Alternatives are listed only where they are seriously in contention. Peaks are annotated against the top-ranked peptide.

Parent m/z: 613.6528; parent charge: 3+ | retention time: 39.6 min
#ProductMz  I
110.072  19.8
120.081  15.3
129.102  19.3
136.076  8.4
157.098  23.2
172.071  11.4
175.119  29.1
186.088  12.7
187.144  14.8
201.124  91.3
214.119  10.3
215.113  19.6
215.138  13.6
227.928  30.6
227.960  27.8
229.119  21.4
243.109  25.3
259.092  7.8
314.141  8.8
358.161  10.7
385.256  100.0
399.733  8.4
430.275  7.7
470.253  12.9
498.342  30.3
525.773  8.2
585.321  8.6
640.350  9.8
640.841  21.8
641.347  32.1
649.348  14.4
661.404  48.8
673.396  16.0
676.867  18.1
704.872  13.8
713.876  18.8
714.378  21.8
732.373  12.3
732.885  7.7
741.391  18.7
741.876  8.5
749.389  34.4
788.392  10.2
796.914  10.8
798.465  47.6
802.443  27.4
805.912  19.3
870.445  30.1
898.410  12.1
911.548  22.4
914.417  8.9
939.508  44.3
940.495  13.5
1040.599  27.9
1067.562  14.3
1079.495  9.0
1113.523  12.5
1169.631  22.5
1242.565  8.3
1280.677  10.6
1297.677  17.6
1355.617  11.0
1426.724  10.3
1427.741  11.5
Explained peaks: {"385.26": "y3", "661.40": "y5", "798.47": "y6", "749.39": "y12 2+", "641.35": "y10-NH3 2+ isotope", "498.34": "y4", "870.45": "y16 2+", "175.12": "y1", "1040.60": "y8", "243.11": "int(GGGA)", "157.10": "b2", "1169.63": "y9", "911.55": "y7", "640.84": "y10-NH3 2+", "714.38": "y11 2+ isotope", "110.07": "imm H", "129.10": "a2", "713.88": "y11 2+", "1297.68": "y10", "649.35": "y10 2+", "704.87": "y11-H2O 2+", "186.09": "int(GGA)", "172.07": "int(GGG)", "1280.68": "y10-NH3", "1426.72": "y11", "214.12": "b3", "640.35": "y10-H2O 2+", "585.32": "y9 2+", "399.73": "y6 2+", "136.08": "imm Y", "259.09": "int(EE)"}
Assignment: VGGGAAEQEELHYIPIR
Probability correct: 99%
Close rivals: none
Mods: none
Chemical formula: C81H127N23O26
Calculated monoisotopic mass: 1837.9323 Da
Precursor error: +2.3 ppm
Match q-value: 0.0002
Order taken from the database: G4-A5, P15-I16

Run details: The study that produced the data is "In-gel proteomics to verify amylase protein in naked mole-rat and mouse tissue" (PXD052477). The study's record names Mus musculus and Heterocephalus glaber. The peptides result from digestion with trypsin. Recorded with HCD fragmentation (instrument: Orbitrap Exploris 480).